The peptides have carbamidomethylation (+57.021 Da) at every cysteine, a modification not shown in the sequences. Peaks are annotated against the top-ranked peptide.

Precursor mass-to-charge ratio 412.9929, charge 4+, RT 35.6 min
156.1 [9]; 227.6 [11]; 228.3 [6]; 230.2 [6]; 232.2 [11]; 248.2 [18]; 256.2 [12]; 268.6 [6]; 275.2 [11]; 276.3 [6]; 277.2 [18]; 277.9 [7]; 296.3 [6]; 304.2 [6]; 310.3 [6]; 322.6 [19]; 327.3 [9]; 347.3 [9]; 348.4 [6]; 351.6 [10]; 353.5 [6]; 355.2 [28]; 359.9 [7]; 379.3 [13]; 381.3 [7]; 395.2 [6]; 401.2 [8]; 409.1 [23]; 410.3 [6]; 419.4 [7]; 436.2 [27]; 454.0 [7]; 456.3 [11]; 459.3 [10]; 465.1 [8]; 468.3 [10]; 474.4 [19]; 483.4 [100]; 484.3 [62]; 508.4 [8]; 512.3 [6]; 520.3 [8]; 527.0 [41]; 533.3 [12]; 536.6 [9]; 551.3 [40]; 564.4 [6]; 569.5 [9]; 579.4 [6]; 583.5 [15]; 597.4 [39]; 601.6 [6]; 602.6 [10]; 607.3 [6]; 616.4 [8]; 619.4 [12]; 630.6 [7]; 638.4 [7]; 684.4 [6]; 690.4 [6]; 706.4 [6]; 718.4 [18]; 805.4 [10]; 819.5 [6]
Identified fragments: 228.3 [a2], 230.2 [y2-H2O], 248.2 [y2], 256.2 [b2], 327.3 [a3], 347.3 [y3], 355.2 [b3], 468.3 [b12+++], 474.4 [y8-H2O++], 483.4 [y8++], 527.0 [y9++], 579.4 [b5-H2O], 583.5 [y10++ or y5], 597.4 [b5], 602.6 [b10++], 684.4 [b6]
Proposed peptide: RVVELSPERHVVTK 99%
Elemental formula: C72H125N23O21; Theoretical neutral mass: 1647.9420 Da; Matched intensity: 39%; Backbone bonds with an ion: 7 of 13; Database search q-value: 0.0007; Protein: Titin (TTN, A0ABM5EUM0); Position in protein: 713-726; Measured neutral mass: 1647.942 Da

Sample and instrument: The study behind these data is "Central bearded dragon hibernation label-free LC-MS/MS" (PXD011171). The sample analysed here came from Pogona vitticeps. The study profiles transcriptome and proteome changes across the hibernation season in a reptile, the central bearded dragon. Brain, heart and skeletal muscle were taken from three male animals per time point; proteomics compared late hibernation with 2 months post-arousal using label-free quantification. The digest was prepared with trypsin. The peptides were measured on Orbitrap Fusion Lumos. Fragment masses are of low resolution, good to about 0.5 m/z.